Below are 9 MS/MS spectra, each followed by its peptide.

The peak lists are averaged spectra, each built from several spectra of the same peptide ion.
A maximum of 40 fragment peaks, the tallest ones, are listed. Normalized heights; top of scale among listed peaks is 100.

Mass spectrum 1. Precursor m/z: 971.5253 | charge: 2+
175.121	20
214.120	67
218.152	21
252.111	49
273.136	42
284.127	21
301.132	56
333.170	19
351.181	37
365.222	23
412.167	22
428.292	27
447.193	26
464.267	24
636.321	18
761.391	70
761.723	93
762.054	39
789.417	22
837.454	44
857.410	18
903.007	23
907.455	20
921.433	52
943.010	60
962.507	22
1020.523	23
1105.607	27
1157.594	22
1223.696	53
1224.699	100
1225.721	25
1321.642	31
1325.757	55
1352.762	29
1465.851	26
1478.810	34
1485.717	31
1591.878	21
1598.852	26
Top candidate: HNVIGDKVELPFVEFAK
Conf.: 99%
Monoisotopic mass: 1941.0360 Da; Species: Escherichia coli
Labelled peaks: y2 = 218.152 | b2 = 252.111 | b3-H2O = 333.170 | b3 = 351.181 | y3 = 365.222 | b4 = 464.267 | b6 = 636.321 | b14(2+) = 789.417 | y7 = 837.454 | y16(2+) = 903.007 | parent-H2O(2+) = 962.507 | b10 = 1105.607 | y13 = 1478.810 | y14 = 1591.878

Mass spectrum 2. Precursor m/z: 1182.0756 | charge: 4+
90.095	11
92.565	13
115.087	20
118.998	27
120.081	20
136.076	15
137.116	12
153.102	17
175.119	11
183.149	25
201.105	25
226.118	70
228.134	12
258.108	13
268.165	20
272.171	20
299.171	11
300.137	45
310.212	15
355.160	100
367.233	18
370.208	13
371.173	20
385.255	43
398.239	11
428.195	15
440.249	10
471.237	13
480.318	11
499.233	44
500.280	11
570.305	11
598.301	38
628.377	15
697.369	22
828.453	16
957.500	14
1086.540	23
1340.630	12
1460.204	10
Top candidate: GIPLVGTYC(+57.02)TFMPQEIPMAAGAVVVSLCSTSDETIEEAEKDLPR
Conf.: 90%
Monoisotopic mass: 4724.2734 Da; Species: Escherichia coli
Labelled peaks: immonium F = 120.081 | immonium Y = 136.076 | b2-H2O = 153.102 | y1 = 175.119 | internal-GAV = 228.134 | b3 = 268.165 | y2 = 272.171 | internal-AGAV = 299.171 | internal-PMA = 300.137 | internal-PLV = 310.212 | internal-PQE = 355.160 | internal-PLVG = 367.233 | y6-H2O(2+) = 370.208 | internal-PMAA = 371.173 | y3 = 385.255 | internal-PMAAG = 428.195 | b5 = 480.318 | internal-PMAAGA = 499.233 | y4 = 500.280 | y5 = 628.377 | y7 = 828.453 | y8 = 957.500 | y9 = 1086.540 | b12 = 1340.630

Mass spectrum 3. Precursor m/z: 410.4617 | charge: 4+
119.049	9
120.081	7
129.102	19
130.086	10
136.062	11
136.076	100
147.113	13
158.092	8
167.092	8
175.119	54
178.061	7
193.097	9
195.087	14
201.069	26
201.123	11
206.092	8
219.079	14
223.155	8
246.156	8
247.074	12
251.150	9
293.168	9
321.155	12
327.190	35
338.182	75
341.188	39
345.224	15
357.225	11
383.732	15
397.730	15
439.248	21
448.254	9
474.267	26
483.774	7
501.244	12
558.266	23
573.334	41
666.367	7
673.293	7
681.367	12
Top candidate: HLRHHITADGYYR
Conf.: 99%
Monoisotopic mass: 1637.8175 Da; Species: Escherichia coli
Labelled peaks: immonium Y = 136.076 | y1-NH3 = 158.092 | y1 = 175.119 | a2 = 223.155 | b2 = 251.150 | y2-NH3 = 321.155 | y2 = 338.182 | b5(2+) = 341.188 | b6(2+) = 397.730 | b7-H2O(2+) = 439.248 | b7(2+) = 448.254 | b8(2+) = 483.774 | y3 = 501.244 | y4 = 558.266 | y5 = 673.293 | b5 = 681.367

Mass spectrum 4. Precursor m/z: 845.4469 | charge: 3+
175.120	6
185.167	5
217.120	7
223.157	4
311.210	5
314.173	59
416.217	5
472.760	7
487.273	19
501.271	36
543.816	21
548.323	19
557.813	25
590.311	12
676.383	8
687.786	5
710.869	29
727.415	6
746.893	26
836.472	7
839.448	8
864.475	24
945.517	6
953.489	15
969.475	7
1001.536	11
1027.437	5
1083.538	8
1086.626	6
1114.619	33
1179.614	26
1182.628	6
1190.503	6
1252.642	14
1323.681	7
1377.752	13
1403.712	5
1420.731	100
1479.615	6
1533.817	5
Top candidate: GLSGGNKIHHIPAGLENYQPYIR
Conf.: 99%
Monoisotopic mass: 2533.3190 Da
Labelled peaks: y1 = 175.120 | b10(2+) = 501.271 | y4 = 548.323 | b11(2+) = 557.813 | y5 = 676.383 | y12(2+) = 710.869 | b8 = 727.415 | a9 = 836.472 | y6 = 839.448 | b9 = 864.475 | y7 = 953.489 | b10 = 1001.536 | a11 = 1086.626 | b11 = 1114.619 | y21(2+) = 1182.628 | y10 = 1252.642 | y11 = 1323.681 | y12-NH3 = 1403.712 | y12 = 1420.731 | y13 = 1533.817

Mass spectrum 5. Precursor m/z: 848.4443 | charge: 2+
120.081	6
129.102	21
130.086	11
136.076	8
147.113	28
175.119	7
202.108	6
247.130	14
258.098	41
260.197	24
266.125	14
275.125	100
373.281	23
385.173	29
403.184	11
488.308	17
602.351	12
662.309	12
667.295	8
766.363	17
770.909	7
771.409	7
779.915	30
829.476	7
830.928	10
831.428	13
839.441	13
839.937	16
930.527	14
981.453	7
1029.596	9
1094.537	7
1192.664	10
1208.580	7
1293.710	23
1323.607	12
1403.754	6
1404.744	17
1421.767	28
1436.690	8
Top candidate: HHQTYVTNLNN(+0.98)LIK
Conf.: 99%
Monoisotopic mass: 1694.8740 Da; Species: Escherichia coli
Labelled peaks: y1-H2O = 129.102 | y1-NH3 = 130.086 | immonium Y = 136.076 | y1 = 147.113 | a2 = 247.130 | y2 = 260.197 | internal-HQ = 266.125 | b2 = 275.125 | y3 = 373.281 | b3-H2O = 385.173 | b3 = 403.184 | y4 = 488.308 | y5 = 602.351 | b11(2+) = 662.309 | b5 = 667.295 | b6 = 766.363 | y13-H2O(2+) = 770.909 | y13-NH3(2+) = 771.409 | y13(2+) = 779.915 | y7 = 829.476 | parent-H2O(2+) = 839.441 | parent-NH3(2+) = 839.937 | y8 = 930.527 | b8 = 981.453 | y9 = 1029.596 | b9 = 1094.537 | y10 = 1192.664 | b10 = 1208.580 | y11 = 1293.710 | b11 = 1323.607 | y12-H2O = 1403.754 | y12-NH3 = 1404.744 | y12 = 1421.767 | b12 = 1436.690

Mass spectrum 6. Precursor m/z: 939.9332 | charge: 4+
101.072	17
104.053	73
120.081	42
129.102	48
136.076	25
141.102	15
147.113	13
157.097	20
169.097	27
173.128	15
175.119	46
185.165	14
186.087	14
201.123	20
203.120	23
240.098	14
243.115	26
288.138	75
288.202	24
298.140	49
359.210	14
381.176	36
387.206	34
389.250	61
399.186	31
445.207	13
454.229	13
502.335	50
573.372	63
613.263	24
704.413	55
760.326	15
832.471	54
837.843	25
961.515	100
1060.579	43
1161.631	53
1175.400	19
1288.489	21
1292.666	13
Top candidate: GVMVLDDEDREN(+0.98)EGDMIFPAETMTVEQMALTIR
Conf.: 90%
Monoisotopic mass: 3755.7039 Da; Species: Escherichia coli
Labelled peaks: immonium Q = 101.072 | immonium M = 104.053 | immonium F = 120.081 | a2 = 129.102 | internal-PA-CO = 141.102 | b2 = 157.097 | internal-PA = 169.097 | internal-TV-CO = 173.128 | y1 = 175.119 | internal-TV = 201.123 | b3 = 288.138 | y2 = 288.202 | internal-PAE = 298.140 | a4 = 359.210 | b4 = 387.206 | y3 = 389.250 | internal-PAET = 399.186 | internal-FPAE = 445.207 | y4 = 502.335 | y5 = 573.372 | y6 = 704.413 | y7 = 832.471 | y8 = 961.515 | y9 = 1060.579 | y10 = 1161.631 | y11 = 1292.666

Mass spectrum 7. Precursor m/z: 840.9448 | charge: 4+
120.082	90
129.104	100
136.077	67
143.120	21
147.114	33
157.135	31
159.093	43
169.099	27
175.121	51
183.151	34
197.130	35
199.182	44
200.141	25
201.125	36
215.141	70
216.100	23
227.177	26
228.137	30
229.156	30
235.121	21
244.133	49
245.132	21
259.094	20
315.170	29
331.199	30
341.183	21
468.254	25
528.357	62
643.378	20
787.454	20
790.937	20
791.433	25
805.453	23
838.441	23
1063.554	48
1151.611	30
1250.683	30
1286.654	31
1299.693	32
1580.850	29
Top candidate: HPLAVSSLEELAN(+0.98)GTFLPAIGEIDELDPKGVK
Conf.: 90%
Monoisotopic mass: 3359.7501 Da; Species: Escherichia coli
Labelled peaks: immonium F = 120.082 | y1-H2O = 129.104 | y1 = 147.114 | b4-H2O(2+) = 201.125 | y2-NH3 = 229.156 | b2 = 235.121 | internal-DPK = 341.183 | internal-PAIGE = 468.254 | y5 = 528.357 | y6 = 643.378 | b8-H2O = 787.454 | y15(2+) = 790.937 | y15(2+) iso1 = 791.433 | b8 = 805.453 | b10 = 1063.554 | y12 = 1299.693 | y15 = 1580.850

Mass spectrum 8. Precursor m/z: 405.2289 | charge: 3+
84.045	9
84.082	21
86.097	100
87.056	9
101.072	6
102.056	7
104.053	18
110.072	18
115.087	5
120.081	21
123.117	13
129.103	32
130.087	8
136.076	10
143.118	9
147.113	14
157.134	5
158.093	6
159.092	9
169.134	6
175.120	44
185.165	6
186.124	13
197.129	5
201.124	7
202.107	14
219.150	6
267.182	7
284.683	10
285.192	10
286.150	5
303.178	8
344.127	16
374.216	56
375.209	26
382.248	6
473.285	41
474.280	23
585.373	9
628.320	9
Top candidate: GKVPMN(+0.98)IVAQR
Conf.: 99%
Monoisotopic mass: 1212.6649 Da; Species: Escherichia coli
Labelled peaks: immonium Q-NH3 = 84.045 | immonium K-NH3 = 84.082 | immonium L/I = 86.097 | immonium Q = 101.072 | immonium M = 104.053 | y1-NH3 = 158.093 | internal-VP-CO = 169.134 | y1 = 175.120 | b2 = 186.124 | internal-VP = 197.129 | b3-H2O = 267.182 | b3 = 285.192 | y2-NH3 = 286.150 | y2 = 303.178 | internal-PMN(+0.98) = 344.127 | y3 = 374.216 | b4 = 382.248 | y4 = 473.285 | y4 iso1 = 474.280 | b6 = 628.320

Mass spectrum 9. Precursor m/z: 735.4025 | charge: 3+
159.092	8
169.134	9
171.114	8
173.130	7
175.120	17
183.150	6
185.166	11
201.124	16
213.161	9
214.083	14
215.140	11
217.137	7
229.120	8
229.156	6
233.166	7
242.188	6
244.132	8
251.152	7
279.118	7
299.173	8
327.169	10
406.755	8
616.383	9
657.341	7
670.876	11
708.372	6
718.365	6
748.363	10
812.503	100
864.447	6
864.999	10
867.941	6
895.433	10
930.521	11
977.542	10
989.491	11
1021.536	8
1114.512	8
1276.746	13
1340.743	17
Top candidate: GSSLMFLKPGM(+15.99)QVPVSQLIR
Conf.: 90%
Monoisotopic mass: 2203.1857 Da; Species: Escherichia coli
Labelled peaks: internal-SL-CO = 173.130 | y1 = 175.120 | internal-SL = 201.124 | b3-H2O = 214.083 | internal-LK = 242.188 | internal-MF = 279.118 | b4-H2O = 327.169 | y7(2+) = 406.755 | y5 = 616.383 | y12(2+) = 670.876 | b7-H2O = 718.365 | y7 = 812.503 | y15(2+) = 864.999 | y16(2+) = 930.521 | y12-CH4SO = 1276.746 | y12 = 1340.743

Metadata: Sample species: Escherichia coli. Fragmentation method: HCD.